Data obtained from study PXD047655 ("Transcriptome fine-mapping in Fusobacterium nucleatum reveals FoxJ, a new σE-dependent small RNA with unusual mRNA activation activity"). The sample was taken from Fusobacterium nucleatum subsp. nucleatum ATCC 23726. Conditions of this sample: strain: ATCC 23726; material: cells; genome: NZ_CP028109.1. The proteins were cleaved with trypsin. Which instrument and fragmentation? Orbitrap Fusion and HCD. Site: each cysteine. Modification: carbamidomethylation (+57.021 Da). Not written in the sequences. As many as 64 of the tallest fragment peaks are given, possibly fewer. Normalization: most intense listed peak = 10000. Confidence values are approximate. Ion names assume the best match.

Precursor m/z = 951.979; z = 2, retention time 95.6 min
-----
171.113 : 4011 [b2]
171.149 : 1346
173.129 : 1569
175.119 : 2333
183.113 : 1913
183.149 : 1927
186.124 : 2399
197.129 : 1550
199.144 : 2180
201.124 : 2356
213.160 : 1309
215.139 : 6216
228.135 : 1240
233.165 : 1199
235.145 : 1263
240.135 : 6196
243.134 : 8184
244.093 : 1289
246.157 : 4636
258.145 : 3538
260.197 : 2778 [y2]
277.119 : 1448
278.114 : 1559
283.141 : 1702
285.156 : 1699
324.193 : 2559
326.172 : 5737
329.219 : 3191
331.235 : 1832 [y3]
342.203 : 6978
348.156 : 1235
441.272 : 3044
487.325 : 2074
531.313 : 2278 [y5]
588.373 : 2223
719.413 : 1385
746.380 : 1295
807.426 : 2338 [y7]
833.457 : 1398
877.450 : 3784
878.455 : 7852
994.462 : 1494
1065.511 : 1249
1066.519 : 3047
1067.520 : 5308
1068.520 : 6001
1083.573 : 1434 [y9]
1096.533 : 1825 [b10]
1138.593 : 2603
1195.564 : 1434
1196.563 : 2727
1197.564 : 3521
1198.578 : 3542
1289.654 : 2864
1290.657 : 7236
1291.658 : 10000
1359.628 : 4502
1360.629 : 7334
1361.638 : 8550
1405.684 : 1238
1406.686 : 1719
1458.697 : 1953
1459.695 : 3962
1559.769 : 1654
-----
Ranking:
  VAADGKYDYIFEAEALK (90%)
Theoretical neutral mass: 1901.9411 Da
Explained intensity: 8%
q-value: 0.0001
From protein: Outer membrane protein (HMPREF0397_1767, D5REY2)
Protein positions: 123-139